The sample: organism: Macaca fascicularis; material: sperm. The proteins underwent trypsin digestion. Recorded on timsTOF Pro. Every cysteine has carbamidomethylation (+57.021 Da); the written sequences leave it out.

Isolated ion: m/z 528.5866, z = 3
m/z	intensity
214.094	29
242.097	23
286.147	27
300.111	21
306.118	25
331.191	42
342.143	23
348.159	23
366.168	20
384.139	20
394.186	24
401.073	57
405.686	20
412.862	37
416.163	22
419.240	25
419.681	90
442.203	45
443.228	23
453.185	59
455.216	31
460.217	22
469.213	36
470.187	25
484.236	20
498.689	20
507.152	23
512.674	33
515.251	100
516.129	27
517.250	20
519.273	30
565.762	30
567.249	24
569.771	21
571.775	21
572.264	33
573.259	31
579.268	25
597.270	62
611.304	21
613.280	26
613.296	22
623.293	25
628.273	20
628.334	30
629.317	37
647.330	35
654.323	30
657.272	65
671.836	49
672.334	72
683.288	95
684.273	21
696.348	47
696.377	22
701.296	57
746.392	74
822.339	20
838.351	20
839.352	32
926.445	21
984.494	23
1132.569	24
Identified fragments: none
Sequence: unassigned
Precursor neutral mass: 1582.738 Da